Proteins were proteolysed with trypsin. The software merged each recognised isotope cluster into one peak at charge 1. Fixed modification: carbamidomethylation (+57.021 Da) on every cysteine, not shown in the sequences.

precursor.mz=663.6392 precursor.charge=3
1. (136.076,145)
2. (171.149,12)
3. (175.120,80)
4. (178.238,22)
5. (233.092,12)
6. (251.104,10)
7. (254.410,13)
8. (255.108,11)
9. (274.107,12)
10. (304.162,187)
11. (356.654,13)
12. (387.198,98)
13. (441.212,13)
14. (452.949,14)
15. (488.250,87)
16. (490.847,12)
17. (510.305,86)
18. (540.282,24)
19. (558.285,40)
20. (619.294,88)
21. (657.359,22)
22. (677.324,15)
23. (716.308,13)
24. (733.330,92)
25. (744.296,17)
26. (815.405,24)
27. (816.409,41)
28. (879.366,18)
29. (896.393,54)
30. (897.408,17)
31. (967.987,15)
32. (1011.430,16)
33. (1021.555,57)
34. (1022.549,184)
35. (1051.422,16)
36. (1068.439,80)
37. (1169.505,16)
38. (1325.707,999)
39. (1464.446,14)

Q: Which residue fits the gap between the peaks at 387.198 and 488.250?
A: It works out to 101.052, which fits threonine (T) (residue mass 101.048).

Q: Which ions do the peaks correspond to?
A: 175.120 y1 | 387.198 y3 | 488.250 y4 | 619.294 y5 | 733.330 y6 | 896.393 y7 | 1011.430 y8 | 1068.439 y9 | 1169.505 y10 | 716.308 y12++ | 558.285 b6 | 657.359 b7 | 879.366 y7-NH3 | 1051.422 y9-NH3 | 441.212 b5-H2O | 540.282 b6-H2O | 136.076 imm(Y)

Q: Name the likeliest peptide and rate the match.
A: VGSQSVVYTGDYNMTPDR
Confidence: 0.99